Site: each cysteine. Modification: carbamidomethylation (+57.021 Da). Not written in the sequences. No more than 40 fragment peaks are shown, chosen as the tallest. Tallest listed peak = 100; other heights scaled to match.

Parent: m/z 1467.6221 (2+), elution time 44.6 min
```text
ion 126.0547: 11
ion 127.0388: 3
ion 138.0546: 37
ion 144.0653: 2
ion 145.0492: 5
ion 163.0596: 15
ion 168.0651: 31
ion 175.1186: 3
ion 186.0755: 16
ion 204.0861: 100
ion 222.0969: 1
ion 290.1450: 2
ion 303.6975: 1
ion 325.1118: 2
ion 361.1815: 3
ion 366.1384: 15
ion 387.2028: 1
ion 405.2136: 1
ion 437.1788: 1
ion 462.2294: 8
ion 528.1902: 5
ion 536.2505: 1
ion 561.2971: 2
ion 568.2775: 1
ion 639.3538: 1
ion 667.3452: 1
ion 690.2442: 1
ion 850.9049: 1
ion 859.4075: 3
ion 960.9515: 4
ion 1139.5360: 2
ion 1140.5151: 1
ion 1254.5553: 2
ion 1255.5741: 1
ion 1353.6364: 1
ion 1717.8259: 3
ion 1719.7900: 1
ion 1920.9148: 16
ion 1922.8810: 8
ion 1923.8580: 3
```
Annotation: oxonium HexNAc fragment at 138.05, oxonium HexNAc fragment at 144.07, oxonium HexNAc-2H2O at 168.07, y1 at 175.12, oxonium HexNAc-H2O at 186.08, oxonium HexNAc at 204.09, y2 at 290.15, y3 at 361.18, oxonium HexHexNAc at 366.14, b4-18 at 387.20, b4 at 405.21, y4 at 462.23, oxonium Hex2HexNAc at 528.19, y5 at 561.30, b5 at 568.28, b6 at 667.35, Y0^2 at 859.41, Y1^2 at 960.95, Y0 at 1717.83
Suggested sequence: FGLSYVDFNN(HexNAc2Hex5)VTADR
Estimated probability: 0.90
Modified residues: an N-glycan of composition HexNAc2Hex5 on N10; Monoisotopic mass: 2933.2336 Da; Precursor error: -1.4 ppm; Intensity explained: 75%; Precursor neutral mass: 2933.230 Da; Residues the ladder does not order: F1-S4, D7-N10

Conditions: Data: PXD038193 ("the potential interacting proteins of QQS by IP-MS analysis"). In terms of species, the sample is from Arabidopsis thaliana. Experimental condition: material: anthers; time: flower stage 12-15; genotype: QQS overexpression (35S:QQS-Flag); extract: anti-FLAG immunoprecipitation. The digesting enzyme was trypsin. How were the spectra acquired? On LTQ, using HCD.